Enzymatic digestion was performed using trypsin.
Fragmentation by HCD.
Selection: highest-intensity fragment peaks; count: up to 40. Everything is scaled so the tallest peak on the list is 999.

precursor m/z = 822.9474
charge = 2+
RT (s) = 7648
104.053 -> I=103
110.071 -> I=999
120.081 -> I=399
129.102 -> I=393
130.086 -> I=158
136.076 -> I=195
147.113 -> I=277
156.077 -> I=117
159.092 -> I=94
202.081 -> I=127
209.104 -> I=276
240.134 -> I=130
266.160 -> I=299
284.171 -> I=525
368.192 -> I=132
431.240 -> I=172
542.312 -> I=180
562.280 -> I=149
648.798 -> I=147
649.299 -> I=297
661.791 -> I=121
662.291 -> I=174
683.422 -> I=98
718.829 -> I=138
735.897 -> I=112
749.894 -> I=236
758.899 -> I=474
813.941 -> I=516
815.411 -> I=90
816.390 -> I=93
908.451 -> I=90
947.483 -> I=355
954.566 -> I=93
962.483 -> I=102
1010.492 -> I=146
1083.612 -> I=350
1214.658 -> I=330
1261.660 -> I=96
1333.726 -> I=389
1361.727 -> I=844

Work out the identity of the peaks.
* 110.071 = H immonium
* 1361.727 = b12
* 284.171 = y2
* 813.941 = parent-H2O²⁺
* 120.081 = F immonium
* 129.102 = y1-H2O
* 1333.726 = a12
* 1083.612 = b10
* 1214.658 = b11
* 266.160 = y2-H2O
* 147.113 = y1
* 749.894 = b13²⁺
* 542.312 = b10²⁺
* 431.240 = y3
* 130.086 = y1-NH3
* 562.280 = y4
* 104.053 = M immonium
* 962.483 = y8
* 683.422 = b6
* 1261.660 = y11
* 954.566 = b9

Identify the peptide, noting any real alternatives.
NIRTVVTGIEMFHK
Posterior probability: 0.99

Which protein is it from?
Elongation factor Tu, mitochondrial (TUFM, P49411), residues 301 to 314.

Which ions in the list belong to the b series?
b6, b9, b10, b11, b12 and b13.

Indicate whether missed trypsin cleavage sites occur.
It contains 1, located after R3.

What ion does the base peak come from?
m/z 110.071: H immonium, the immonium ion of histidine.